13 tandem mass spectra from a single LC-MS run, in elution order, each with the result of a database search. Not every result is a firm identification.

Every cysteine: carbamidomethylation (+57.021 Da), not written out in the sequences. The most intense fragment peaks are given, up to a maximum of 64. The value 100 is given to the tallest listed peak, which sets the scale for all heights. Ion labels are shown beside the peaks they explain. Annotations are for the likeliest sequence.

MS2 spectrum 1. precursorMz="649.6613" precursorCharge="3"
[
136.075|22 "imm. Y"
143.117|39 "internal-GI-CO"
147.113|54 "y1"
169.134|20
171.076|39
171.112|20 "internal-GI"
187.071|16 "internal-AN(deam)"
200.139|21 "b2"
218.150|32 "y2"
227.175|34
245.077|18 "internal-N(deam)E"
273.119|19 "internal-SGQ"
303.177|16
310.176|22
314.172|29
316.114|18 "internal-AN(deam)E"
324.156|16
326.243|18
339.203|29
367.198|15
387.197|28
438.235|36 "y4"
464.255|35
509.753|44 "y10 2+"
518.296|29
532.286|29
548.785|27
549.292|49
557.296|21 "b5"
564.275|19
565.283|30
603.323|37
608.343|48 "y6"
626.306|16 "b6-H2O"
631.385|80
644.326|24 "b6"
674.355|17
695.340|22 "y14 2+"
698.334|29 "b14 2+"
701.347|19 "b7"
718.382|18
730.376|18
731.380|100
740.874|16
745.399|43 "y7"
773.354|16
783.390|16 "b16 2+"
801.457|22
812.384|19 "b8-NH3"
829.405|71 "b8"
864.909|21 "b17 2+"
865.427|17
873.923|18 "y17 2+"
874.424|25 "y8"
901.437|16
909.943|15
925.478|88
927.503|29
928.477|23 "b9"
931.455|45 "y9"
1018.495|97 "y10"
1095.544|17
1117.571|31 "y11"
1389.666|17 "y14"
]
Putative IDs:
1. KAN(deam)ELSGQVSGEHGIGYAK as its M+1 isotope [90%]
Elemental formula: C83H132N24O30 | Bonds covered: 15 of 18 | Source protein: Glycolate oxidase, subunit GlcD (ANACAC_01353, B0MCR1) | Position in protein: 412-430 | Taxon: Anaerostipes caccae

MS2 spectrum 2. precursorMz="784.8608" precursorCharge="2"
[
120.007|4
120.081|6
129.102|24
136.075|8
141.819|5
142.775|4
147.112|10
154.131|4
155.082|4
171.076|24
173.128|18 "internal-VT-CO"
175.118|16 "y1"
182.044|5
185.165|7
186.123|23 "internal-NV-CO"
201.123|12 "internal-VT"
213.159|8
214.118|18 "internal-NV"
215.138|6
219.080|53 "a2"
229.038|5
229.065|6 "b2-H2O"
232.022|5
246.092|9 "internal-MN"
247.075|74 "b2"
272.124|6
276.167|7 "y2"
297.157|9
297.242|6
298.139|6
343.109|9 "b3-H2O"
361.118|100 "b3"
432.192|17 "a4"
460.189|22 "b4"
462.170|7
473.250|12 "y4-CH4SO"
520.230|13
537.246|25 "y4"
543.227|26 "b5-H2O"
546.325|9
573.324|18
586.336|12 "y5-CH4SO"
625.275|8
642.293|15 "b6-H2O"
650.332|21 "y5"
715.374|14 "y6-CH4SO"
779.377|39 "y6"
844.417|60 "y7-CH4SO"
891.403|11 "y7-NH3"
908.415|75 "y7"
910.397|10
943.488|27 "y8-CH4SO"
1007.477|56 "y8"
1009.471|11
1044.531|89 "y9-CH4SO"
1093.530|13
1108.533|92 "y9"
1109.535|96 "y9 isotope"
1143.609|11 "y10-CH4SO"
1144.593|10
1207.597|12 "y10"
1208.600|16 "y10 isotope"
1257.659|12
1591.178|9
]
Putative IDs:
1. DMNVTVEEINM(ox)TR as its M+1 isotope [99%]
Elemental formula: C62H106N18O25S2 | Bonds covered: 10 of 12 | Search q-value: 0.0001 | Source protein: Pyruvate, phosphate dikinase (ppdK, B0MAG9) | Position in protein: 640-652 | Taxon: Anaerostipes caccae

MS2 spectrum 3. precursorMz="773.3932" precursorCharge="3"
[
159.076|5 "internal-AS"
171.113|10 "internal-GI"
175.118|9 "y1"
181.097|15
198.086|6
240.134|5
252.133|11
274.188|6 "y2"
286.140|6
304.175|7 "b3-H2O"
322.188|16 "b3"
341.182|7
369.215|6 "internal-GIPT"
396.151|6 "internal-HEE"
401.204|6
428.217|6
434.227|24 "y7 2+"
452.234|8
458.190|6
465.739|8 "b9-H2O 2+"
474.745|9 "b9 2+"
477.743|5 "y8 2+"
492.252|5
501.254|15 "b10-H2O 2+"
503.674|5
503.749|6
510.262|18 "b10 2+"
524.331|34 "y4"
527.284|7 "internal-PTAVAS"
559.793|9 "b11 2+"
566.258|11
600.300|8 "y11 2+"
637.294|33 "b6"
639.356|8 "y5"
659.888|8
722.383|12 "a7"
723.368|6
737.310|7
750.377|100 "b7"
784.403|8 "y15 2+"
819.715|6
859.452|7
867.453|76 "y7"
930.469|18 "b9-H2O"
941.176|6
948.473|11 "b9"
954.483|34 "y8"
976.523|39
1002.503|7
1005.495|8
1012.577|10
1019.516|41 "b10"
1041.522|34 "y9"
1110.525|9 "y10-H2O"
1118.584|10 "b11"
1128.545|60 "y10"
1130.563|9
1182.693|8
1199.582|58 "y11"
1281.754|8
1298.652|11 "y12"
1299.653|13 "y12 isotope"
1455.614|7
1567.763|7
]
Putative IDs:
1. ALHEEGIPTAVASSSPMDHIVR as its M+1 isotope [99%]
Elemental formula: C99H161N29O33S | Bonds covered: 14 of 21 | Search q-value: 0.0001 | Source protein: HAD hydrolase, family IA, variant 3 (ANACAC_00560, B0MAI5) | Position in protein: 97-118 | Taxon: Anaerostipes caccae

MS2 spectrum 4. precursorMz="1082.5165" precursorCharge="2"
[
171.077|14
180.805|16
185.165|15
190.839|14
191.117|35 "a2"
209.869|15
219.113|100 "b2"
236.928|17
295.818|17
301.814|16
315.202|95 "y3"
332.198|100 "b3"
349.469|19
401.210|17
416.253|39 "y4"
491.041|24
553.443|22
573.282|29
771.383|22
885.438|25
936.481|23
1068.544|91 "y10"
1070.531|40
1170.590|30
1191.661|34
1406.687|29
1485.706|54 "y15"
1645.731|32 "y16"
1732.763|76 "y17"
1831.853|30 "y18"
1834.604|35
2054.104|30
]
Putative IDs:
1. AFLVSCGGSN(deam)TPSGTFYTPAK as its M+1 isotope [90%]
Elemental formula: C96H143N23O32S | Bonds covered: 8 of 20 | Source protein: ErfK/YbiS/YcfS/YnhG (ANACAC_01159, B0MC68) | Position in protein: 67-87 | Taxon: Anaerostipes caccae

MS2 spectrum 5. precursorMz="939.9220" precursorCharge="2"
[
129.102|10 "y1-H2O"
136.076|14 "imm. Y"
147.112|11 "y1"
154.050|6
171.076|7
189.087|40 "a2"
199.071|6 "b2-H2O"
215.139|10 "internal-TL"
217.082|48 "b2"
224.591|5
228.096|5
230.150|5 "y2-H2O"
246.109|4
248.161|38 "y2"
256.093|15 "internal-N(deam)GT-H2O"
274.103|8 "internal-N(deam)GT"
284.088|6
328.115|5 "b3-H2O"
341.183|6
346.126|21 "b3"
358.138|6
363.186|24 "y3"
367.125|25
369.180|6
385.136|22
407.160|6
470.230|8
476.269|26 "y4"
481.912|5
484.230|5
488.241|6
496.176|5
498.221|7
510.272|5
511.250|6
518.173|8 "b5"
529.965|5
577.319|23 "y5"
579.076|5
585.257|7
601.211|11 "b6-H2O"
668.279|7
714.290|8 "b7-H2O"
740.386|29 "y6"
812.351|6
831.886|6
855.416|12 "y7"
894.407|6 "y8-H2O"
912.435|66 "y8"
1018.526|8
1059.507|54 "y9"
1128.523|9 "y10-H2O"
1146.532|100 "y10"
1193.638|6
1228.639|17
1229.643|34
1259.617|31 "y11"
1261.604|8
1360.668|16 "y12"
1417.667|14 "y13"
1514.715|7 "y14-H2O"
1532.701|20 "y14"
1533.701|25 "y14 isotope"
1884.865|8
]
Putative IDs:
1. SEEN(deam)GTLSFGDYTLDTK as its M+1 isotope [90%]
Elemental formula: C80H120N18O34 | Bonds covered: 15 of 16 | Source protein: Endosialidase (ANACAC_02762, B0MGP3) | Position in protein: 10-26 | Taxon: Anaerostipes caccae

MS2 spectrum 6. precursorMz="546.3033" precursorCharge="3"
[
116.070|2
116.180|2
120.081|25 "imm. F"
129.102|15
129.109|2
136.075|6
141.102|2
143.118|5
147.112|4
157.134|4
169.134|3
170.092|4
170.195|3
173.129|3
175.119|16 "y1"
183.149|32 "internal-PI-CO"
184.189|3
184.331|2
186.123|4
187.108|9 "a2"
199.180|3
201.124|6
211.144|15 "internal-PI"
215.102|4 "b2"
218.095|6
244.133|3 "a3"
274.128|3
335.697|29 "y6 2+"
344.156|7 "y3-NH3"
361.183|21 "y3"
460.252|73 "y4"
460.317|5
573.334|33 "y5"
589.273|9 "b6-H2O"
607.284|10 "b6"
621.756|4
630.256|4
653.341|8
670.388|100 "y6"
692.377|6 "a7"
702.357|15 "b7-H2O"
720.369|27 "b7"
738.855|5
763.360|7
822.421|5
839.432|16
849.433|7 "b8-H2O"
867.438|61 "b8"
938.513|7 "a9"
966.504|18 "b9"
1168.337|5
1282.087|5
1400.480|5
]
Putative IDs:
1. DVGPHTLFVPIVGER as its M+1 isotope [99%]
Elemental formula: C75H118N20O21 | Bonds covered: 9 of 14 | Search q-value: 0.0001 | Source protein: UDP-N-acetylmuramoyl-tripeptide--D-alanyl-D-alanine ligase (murF, B0MAK9) | Position in protein: 35-49 | Taxon: Anaerostipes caccae

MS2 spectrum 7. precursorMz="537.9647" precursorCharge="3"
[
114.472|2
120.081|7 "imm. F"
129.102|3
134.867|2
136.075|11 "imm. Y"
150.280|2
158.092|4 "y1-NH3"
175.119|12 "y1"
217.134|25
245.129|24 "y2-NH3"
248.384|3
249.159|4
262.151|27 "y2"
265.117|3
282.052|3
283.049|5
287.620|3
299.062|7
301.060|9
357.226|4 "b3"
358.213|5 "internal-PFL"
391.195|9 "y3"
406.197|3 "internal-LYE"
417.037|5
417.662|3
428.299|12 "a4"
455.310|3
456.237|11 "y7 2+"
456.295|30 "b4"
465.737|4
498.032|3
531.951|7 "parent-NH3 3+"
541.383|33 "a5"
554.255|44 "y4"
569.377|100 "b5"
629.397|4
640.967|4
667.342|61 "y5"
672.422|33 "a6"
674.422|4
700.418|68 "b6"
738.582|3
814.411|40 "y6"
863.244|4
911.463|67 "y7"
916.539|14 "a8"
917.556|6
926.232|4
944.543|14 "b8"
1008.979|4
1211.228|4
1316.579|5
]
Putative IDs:
1. RISVIMPFLYESR as its M+1 isotope [99%]
Elemental formula: C74H119N19O19S | Bonds covered: 10 of 12 | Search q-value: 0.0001 | Source protein: ribose-phosphate diphosphokinase (prs, B0MG66) | Position in protein: 23-35 | Taxon: Anaerostipes caccae

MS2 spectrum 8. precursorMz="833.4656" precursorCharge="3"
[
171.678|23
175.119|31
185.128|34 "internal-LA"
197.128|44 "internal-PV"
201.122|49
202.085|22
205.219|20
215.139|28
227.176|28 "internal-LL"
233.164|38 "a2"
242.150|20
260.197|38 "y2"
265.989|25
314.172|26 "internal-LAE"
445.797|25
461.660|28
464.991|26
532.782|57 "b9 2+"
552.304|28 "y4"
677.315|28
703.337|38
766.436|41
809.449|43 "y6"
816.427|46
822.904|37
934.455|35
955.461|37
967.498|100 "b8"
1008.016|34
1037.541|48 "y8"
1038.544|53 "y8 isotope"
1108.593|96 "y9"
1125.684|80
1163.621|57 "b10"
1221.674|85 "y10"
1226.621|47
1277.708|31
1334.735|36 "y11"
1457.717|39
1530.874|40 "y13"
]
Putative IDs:
1. LFLHVNNEPVLLAEVKEYEIK as its M+1 isotope [90%]
Elemental formula: C117H185N27O33 | Bonds covered: 9 of 20 | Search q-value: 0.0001 | Source protein: DUF1833 domain-containing protein (ANACAC_00610, B0MAN5) | Position in protein: 18-38 | Taxon: Anaerostipes caccae

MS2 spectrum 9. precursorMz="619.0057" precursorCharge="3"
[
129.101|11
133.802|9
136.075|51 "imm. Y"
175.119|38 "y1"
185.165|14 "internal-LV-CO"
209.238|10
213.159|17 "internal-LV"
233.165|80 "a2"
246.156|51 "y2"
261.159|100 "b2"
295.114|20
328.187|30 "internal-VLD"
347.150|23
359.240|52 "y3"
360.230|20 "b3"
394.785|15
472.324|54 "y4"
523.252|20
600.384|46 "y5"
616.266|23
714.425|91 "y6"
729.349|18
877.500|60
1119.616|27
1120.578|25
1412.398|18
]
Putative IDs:
1. FLVLDFGGQYNQLIAR as its M+1 isotope [98%]
Elemental formula: C87H132N22O23 | Bonds covered: 8 of 15 | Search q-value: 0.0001 | Source protein: GMP synthase [glutamine-hydrolyzing] (guaA, B0MFA5) | Position in protein: 6-21 | Taxon: Anaerostipes caccae

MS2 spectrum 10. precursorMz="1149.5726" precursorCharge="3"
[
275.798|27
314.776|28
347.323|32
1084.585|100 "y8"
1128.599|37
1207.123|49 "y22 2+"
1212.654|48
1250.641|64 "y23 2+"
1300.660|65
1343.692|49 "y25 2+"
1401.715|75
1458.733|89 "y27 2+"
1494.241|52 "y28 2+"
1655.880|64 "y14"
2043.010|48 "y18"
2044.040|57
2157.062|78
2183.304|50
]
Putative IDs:
1. GMVATAN(deam)DSVSSAVISNADGVTGEKPLYFFLER [55%]
2. GMVATANDSVSSAVISNADGVTGEKPLYFFLER as its M+1 isotope [25%]
Source protein: Oxidoreductase, NAD-binding domain protein (ANACAC_02141, B0MFP2) | Position in protein: 249-281 | Taxon: Anaerostipes caccae

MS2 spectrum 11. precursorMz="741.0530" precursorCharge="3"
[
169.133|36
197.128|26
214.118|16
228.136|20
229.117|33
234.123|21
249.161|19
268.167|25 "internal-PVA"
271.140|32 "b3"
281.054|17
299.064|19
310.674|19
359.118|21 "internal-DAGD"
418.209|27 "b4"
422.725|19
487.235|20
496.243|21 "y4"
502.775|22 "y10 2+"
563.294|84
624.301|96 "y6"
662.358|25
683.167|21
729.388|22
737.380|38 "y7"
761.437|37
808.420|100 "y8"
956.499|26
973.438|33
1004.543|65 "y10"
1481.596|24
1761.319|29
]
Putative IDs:
1. GVNFVNLIDAGDPVAIGAAYDK as its M+2 isotope [90%]
Elemental formula: C100H155N25O32 | Bonds covered: 7 of 21 | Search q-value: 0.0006 | Source protein: Imidazole glycerol phosphate synthase subunit HisF (hisF, B0MA09) | Position in protein: 20-41 | Taxon: Anaerostipes caccae

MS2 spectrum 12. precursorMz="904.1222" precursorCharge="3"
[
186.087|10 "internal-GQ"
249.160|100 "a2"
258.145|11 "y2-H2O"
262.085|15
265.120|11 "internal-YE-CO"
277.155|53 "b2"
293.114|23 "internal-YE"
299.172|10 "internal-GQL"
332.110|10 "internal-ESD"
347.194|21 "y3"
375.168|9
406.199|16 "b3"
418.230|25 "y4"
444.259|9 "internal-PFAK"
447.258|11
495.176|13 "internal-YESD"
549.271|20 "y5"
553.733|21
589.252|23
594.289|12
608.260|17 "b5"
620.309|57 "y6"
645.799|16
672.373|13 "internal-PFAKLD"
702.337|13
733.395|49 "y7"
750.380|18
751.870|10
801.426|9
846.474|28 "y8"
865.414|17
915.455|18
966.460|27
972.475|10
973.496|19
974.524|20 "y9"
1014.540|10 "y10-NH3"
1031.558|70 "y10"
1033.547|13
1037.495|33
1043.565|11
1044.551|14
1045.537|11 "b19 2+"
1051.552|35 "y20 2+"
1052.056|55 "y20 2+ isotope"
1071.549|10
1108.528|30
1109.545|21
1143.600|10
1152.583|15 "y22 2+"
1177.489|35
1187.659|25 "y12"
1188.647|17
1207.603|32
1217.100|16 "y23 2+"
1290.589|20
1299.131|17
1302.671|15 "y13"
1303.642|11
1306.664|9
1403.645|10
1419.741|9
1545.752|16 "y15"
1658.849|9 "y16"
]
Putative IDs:
1. IYESDPFAKLDQDGVGQLIAMAAEK as its M+1 isotope [99%]
Elemental formula: C120H189N29O40S | Bonds covered: 15 of 24 | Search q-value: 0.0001 | Source protein: Pyruvate, phosphate dikinase (ppdK, B0MAG9) | Position in protein: 794-818 | Taxon: Anaerostipes caccae

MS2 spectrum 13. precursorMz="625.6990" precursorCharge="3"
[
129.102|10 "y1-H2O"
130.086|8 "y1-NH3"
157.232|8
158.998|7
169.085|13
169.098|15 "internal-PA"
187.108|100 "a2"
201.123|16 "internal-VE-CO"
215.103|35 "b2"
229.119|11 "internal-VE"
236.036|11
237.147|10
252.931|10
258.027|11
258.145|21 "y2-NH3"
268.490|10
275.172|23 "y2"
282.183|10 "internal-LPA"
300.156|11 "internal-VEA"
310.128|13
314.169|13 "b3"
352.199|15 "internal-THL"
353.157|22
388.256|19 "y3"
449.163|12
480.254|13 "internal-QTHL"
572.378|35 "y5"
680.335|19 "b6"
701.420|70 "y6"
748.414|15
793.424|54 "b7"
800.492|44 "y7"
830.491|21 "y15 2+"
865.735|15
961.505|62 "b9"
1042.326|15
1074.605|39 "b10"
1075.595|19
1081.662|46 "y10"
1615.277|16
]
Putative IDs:
1. DVVQTHLPAIVEALLQK as its M+1 isotope [99%]
Elemental formula: C85H144N22O25 | Bonds covered: 10 of 16 | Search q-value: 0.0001 | Source protein: Gamma-glutamyl phosphate reductase (proA, B0MDN2) | Position in protein: 264-280 | Taxon: Anaerostipes caccae

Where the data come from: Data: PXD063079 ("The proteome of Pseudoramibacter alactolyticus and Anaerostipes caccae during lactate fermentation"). Organisms in this study: Anaerostipes caccae and Pseudoramibacter alactolyticus. Sample conditions: material: cells; time: mid-exponential phase. The proteins underwent trypsin digestion. Measured on Q Exactive (HCD).